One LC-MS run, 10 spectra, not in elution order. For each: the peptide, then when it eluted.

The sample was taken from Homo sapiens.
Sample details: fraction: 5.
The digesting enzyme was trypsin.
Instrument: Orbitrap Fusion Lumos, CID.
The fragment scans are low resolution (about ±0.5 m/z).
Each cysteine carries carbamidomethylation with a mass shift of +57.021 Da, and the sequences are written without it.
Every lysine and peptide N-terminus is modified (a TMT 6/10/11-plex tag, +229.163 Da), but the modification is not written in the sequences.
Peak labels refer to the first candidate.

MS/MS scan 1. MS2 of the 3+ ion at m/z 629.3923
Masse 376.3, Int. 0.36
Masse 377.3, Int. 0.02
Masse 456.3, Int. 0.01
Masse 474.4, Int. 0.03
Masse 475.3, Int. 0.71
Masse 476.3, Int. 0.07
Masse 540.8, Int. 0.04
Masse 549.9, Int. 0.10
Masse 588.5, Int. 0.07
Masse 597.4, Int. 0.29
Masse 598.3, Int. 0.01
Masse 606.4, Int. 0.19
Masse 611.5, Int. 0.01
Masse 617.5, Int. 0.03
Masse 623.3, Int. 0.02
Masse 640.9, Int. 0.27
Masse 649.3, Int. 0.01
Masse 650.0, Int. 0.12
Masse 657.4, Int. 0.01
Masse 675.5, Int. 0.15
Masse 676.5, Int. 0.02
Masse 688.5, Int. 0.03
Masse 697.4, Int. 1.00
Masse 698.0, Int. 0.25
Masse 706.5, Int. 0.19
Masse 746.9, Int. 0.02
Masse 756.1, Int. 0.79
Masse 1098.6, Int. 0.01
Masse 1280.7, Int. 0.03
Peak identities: 376.3 y1 +K | 475.3 y2 +V | 588.5 y3 +L | 675.5 y4 +S | 1098.6 b8 | 549.9 b8++ | 606.4 b9++ +L | 650.0 b10++ +S | 706.5 b11++ +L | 756.1 b12++ +V | 540.8 b8-H2O++ | 597.4 b9-H2O++ | 1280.7 b10-H2O | 640.9 b10-H2O++ | 697.4 b11-H2O++ | 377.3 y1 isotope | 476.3 y2 isotope | 676.5 y4 isotope
Proposed peptide: ILPSLEDTLSLVK - 99%
Elution time: 153.5 minutes

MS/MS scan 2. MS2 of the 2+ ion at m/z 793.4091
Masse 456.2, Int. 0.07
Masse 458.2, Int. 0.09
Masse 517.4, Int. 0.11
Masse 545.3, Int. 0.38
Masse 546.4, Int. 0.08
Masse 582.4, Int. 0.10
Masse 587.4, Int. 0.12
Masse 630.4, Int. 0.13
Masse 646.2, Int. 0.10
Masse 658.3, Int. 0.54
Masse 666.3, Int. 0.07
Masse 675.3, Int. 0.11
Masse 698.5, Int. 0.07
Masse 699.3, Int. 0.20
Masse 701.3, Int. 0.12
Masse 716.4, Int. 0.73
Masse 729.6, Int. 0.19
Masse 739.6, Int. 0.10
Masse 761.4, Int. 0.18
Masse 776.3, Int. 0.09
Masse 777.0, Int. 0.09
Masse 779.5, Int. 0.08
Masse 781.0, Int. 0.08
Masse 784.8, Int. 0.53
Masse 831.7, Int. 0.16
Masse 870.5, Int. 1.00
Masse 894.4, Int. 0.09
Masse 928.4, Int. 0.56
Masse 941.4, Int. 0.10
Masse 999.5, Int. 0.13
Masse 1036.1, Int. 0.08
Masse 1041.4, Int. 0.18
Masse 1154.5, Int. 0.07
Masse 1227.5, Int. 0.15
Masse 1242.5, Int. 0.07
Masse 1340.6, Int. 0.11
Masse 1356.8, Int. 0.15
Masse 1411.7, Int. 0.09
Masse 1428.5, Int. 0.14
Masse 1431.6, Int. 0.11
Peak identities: 587.4 y5 | 716.4 y6 +E | 928.4 y8 +PD | 1041.4 y9 +L | 1242.5 y11 +NS | 458.2 b2 +NN | 545.3 b3 +S | 658.3 b4 +L | 870.5 b6 +PD | 999.5 b7 +E | 1227.5 b9 +NN | 1340.6 b10 +I | 1411.7 b11 +A | 698.5 y6-H2O | 699.3 y6-NH3 | 517.4 a3 | 630.4 a4 | 784.8 precursor-H2O++ | 546.4 b3 isotope
Proposed peptide: NNSLPDENNIAR - 99%
Elution time: 39.5 minutes

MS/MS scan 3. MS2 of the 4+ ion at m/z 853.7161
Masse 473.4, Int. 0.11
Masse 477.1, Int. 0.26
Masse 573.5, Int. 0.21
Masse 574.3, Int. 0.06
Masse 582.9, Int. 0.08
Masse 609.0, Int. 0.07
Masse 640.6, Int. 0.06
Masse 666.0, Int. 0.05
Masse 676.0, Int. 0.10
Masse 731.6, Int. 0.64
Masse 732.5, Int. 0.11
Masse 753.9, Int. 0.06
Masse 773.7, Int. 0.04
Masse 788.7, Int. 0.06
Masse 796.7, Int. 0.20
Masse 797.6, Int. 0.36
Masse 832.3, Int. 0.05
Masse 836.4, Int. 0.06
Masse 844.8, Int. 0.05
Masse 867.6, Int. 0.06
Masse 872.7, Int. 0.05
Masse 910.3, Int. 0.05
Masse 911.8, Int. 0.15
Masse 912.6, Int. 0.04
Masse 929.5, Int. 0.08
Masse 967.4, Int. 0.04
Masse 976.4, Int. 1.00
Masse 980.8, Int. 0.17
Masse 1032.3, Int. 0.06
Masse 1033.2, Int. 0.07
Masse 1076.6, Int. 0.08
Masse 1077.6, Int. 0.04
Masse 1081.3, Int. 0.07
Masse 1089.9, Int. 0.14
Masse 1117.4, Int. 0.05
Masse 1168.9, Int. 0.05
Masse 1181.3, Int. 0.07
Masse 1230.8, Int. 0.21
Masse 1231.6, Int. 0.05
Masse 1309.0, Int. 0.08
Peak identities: 473.4 y2 +PK | 796.7 y5 +PLL | 477.1 y6++ +R | 640.6 y9++ +DLV | 676.0 y10++ +A | 797.6 y12++ +NE | 911.8 y14++ +DI | 976.4 y15++ +E | 1089.9 y17++ +NI | 1168.9 y19++ +SA | 573.5 b3 +ETL | 929.5 b7 | 1076.6 b8 +F | 731.6 b12++ | 1181.3 b20++ | 1230.8 b21++ +V | 1309.0 b22++ +R | 574.3 b3 isotope | 1077.6 b8 isotope
Proposed peptide: ETLPDSGFSANIEDINEADLVRPLLPK - 99%
Elution time: 138.5 minutes

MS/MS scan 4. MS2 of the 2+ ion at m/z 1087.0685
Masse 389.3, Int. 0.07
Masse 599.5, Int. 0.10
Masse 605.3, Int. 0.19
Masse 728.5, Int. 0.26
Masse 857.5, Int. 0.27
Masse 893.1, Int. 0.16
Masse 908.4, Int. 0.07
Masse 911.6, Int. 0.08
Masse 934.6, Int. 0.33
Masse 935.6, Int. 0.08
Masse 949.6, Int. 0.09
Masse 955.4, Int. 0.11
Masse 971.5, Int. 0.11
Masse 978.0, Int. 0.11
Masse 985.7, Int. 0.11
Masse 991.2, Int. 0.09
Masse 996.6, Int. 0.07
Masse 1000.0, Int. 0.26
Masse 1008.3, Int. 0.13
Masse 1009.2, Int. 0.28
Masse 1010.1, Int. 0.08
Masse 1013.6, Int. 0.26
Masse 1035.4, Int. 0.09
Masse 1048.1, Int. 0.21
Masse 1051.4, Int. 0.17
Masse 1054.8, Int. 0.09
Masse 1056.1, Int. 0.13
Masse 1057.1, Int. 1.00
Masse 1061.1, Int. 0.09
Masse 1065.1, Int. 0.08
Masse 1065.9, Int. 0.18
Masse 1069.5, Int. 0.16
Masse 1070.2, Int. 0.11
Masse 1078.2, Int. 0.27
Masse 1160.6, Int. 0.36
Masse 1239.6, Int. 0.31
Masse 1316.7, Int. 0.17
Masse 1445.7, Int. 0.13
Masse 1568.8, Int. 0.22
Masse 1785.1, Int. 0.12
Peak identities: 389.3 y3 +LTR | 605.3 y5 +SE | 934.6 y8 +LSE | 1160.6 y10 +PE | 1316.7 y11 +R | 1445.7 y12 +E | 908.4 y15++ +LQE | 599.5 b3 +QLQ | 728.5 b4 +E | 857.5 b5 +E | 1013.6 b6 +R | 1239.6 b8 +PE | 1568.8 b11 +LSE | 893.1 b13++ +SE | 949.6 b14++ +L | 1000.0 b15++ +T | 996.6 b6-NH3 | 985.7 a6 | 1078.2 precursor-H2O++ | 935.6 y8 isotope
Proposed peptide: QLQEERPELSESELTR - 99%
Elution time: 56.7 minutes

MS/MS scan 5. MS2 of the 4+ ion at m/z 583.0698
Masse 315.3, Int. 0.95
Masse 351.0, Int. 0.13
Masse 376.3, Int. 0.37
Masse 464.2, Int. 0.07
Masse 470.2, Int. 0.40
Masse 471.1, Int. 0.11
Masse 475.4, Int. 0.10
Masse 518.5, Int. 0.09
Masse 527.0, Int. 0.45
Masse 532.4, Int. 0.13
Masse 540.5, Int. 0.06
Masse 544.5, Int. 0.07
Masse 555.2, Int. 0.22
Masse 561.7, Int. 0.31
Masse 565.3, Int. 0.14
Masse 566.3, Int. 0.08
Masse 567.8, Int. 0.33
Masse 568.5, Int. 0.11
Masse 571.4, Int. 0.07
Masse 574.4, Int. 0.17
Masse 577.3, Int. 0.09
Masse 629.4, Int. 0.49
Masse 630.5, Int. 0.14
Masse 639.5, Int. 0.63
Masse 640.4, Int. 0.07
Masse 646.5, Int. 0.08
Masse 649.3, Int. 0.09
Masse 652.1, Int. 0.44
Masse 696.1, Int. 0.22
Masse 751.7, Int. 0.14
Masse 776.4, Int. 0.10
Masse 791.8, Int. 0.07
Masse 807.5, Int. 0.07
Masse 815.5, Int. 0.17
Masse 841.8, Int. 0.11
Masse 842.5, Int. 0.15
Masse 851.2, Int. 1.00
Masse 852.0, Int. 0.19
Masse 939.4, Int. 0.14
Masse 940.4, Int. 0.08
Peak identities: 376.3 y1 +K | 475.4 y2 +V | 532.4 y3 +G | 629.4 y4 +P | 315.3 y4++ | 351.0 y5++ +A | 639.5 y10++ | 696.1 y11++ +L | 776.4 b5 | 939.4 b6 +Y | 527.0 b7++ +L | 577.3 b8++ +T | 751.7 b11++ +SNF | 815.5 b12++ +Q | 851.2 b13++ +A | 630.5 y4 isotope | 940.4 b6 isotope
Proposed peptide: DVFANYLTSNFQAPGVK - 99%
Elution time: 122.9 minutes

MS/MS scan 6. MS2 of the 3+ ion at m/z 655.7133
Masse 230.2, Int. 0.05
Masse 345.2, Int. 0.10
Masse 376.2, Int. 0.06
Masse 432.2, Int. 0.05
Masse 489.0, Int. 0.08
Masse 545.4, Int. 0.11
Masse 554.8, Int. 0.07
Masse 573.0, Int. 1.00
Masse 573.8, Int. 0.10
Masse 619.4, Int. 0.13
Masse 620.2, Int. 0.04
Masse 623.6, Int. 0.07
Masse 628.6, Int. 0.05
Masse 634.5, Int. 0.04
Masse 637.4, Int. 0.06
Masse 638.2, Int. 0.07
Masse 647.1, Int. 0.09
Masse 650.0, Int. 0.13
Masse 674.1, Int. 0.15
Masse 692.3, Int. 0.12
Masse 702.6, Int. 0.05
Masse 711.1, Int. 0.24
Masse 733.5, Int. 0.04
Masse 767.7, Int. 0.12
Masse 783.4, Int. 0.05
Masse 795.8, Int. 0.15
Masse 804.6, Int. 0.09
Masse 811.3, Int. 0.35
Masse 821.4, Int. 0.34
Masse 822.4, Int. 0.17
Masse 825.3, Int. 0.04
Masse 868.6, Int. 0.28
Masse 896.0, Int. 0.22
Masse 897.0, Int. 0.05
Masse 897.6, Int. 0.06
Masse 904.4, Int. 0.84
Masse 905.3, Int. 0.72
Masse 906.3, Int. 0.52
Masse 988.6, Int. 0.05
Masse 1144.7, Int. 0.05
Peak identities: 376.2 y1 +K | 619.4 y4 +GGE | 489.0 y5++ +K | 1144.7 y7 +PA | 573.0 y7++ | 637.4 y8++ +E | 711.1 y9++ +F | 767.7 y10++ +I | 811.3 y11++ +S | 345.2 b1 +D | 432.2 b2 +S | 545.4 b3 +I | 692.3 b4 +F | 821.4 b5 +E | 674.1 b8++ +PAK | 795.8 b11++ +GGE | 628.6 y8-H2O++ | 650.0 precursor-H2O+++ | 822.4 b5 isotope
Proposed peptide: DSIFEPAKGGEK - 99%
Elution time: 64.1 minutes

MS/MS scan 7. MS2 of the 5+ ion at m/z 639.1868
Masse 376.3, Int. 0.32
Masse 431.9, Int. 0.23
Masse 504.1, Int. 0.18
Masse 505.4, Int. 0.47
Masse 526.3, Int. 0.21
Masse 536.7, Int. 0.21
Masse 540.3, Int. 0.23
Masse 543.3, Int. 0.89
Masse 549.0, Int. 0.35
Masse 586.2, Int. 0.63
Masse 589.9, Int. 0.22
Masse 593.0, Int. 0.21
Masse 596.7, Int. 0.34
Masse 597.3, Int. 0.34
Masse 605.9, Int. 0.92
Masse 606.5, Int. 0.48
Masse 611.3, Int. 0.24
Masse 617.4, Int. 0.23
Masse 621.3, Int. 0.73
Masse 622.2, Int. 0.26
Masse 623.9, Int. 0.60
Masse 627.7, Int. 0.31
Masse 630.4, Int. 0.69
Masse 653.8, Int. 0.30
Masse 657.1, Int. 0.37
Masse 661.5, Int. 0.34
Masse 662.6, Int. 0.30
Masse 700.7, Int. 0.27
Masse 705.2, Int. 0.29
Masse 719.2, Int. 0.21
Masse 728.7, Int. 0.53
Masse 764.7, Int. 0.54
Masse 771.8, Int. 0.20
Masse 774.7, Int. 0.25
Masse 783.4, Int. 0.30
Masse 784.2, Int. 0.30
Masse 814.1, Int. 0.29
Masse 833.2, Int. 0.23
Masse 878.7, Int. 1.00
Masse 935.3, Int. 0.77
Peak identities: 376.3 y1 +K | 431.9 y3++ +EK | 549.0 y5++ +SF | 719.2 y8++ +LLN | 783.4 y9++ +E | 833.2 y10++ +V | 627.7 y12+++ +SQ | 536.7 b5++ | 593.0 b6++ +L | 657.1 b7++ +Q | 700.7 b8++ +S | 764.7 b9++ +Q | 814.1 b10++ +V | 878.7 b11++ +E | 935.3 b12++ +L | 774.7 y9-H2O++
Proposed peptide: LIKEELQSQVELLNSFEKK - 99%
Elution time: 136.1 minutes

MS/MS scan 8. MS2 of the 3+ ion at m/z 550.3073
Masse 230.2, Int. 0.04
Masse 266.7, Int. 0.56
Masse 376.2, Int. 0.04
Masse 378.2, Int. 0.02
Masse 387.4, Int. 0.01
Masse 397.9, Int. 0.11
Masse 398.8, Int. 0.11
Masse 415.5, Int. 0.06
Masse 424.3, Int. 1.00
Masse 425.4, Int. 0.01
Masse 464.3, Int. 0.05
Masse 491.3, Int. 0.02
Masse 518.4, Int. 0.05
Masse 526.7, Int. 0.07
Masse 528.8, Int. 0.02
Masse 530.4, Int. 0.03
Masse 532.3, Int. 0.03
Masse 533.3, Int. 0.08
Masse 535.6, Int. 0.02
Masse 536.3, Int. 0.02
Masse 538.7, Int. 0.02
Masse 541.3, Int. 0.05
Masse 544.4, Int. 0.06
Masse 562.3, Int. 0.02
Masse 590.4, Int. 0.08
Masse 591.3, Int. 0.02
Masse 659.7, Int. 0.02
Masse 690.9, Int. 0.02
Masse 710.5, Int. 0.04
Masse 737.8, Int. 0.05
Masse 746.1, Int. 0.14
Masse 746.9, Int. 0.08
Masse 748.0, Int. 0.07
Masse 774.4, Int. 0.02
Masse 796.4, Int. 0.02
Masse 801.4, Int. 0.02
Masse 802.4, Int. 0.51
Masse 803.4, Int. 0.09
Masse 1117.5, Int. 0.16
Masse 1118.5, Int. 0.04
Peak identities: 532.3 y2 +KR | 266.7 y2++ | 424.3 y5++ +LSD | 530.4 y7++ +PD | 491.3 b2 +TC | 590.4 b3 +V | 802.4 b5 +PD | 1117.5 b8 +LSD | 415.5 y5-H2O++ | 544.4 precursor-H2O+++ | 591.3 b3 isotope | 803.4 b5 isotope | 1118.5 b8 isotope
Proposed peptide: TCVPDLSDKR - 99%
Elution time: 49.5 minutes

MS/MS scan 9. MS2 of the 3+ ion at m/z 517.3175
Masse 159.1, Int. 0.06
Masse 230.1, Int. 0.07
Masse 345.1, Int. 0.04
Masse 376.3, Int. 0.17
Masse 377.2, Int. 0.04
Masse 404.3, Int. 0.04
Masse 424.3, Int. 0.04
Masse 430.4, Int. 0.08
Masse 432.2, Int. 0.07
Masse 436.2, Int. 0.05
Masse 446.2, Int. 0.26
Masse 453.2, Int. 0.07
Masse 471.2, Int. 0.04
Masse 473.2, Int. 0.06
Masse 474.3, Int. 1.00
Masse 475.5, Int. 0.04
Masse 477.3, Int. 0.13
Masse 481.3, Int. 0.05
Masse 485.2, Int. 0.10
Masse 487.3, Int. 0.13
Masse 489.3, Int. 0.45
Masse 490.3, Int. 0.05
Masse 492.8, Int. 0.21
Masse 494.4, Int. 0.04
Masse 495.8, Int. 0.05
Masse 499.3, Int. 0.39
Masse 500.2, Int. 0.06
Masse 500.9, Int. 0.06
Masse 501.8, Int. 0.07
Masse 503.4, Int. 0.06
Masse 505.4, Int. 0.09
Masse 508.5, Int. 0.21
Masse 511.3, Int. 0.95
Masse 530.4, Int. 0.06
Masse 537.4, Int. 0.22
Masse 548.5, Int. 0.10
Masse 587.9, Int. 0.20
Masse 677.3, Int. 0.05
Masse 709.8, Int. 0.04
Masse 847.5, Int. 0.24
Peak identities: 376.3 y1 +K | 477.3 y2 +T | 548.5 y3 +A | 503.4 b2 +CL | 501.8 b7++ | 537.4 b8++ +A | 587.9 b9++ +T | 530.4 y3-H2O | 485.2 b2-H2O | 492.8 b7-H2O++ | 511.3 precursor-H2O+++ | 377.2 y1 isotope
Proposed peptide: CLSVISLATK - 99%
Elution time: 100.7 minutes

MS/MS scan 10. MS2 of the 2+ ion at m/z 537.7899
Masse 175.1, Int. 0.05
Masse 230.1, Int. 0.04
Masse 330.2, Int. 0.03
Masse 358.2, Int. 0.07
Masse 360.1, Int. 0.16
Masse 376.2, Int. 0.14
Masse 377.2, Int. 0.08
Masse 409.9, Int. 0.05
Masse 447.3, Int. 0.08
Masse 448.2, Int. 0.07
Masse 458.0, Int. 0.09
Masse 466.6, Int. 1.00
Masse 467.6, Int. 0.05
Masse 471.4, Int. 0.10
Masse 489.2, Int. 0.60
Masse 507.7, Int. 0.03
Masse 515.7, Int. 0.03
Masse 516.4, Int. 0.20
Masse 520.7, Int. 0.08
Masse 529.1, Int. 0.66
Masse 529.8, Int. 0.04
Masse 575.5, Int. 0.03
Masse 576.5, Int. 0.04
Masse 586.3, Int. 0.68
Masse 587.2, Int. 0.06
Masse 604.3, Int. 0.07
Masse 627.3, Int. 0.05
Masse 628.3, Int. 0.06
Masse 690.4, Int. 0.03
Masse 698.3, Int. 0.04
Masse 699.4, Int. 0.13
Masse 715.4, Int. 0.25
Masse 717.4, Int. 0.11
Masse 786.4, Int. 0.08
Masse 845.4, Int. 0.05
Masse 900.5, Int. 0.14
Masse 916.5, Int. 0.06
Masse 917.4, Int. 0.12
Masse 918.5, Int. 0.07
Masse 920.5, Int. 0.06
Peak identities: 175.1 y1 +R | 360.1 y3 +AN | 489.2 y4 +E | 604.3 y5 +D | 717.4 y6 +L | 358.2 b1 +Q | 471.4 b2 +L | 586.3 b3 +D | 715.4 b4 +E | 786.4 b5 +A | 900.5 b6 +N | 699.4 y6-H2O | 698.3 b4-NH3 | 330.2 a1 | 529.1 precursor-H2O++
Proposed peptide: QLDEANR - 99%
Elution time: 17.5 minutes